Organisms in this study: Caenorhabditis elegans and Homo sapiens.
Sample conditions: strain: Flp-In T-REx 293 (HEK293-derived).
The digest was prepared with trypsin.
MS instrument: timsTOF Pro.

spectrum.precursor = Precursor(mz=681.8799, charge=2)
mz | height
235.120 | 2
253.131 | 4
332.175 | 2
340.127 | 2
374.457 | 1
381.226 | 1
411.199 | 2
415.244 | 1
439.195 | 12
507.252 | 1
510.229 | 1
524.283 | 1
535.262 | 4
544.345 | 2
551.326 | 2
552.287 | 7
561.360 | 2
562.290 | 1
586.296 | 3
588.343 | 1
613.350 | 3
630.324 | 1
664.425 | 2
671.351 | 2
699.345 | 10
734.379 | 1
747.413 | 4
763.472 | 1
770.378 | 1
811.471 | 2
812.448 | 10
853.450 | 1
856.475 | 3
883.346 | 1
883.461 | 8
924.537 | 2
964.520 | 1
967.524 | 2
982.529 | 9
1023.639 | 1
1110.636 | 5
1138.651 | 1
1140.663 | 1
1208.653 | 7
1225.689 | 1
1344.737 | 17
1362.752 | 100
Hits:
1. HSDVLFLAVKPH (confidence 99%)
Molecular formula: C64H99N17O16
Calculated monoisotopic mass: 1361.7456 Da
Mass error: -0.2 ppm
Intensity explained: 74%
Specificity: one end was not made by the enzyme
Order not shown by the fragments: P11-H12
Ion assignments:
ion	m/z
y2-H2O	235.120
y2	253.131
b3	340.127
y3	381.226
a4	411.199
b4	439.195
a5	524.283
y5	551.326
b5	552.287
y11^2	613.350
y6	664.425
a6	671.351
b6	699.345
y7	811.471
b8	883.461
b9-H2O	964.520
b9	982.529
y9	1023.639
b10	1110.636
y10	1138.651
y11-NH3	1208.653
y11	1225.689
parent	1362.752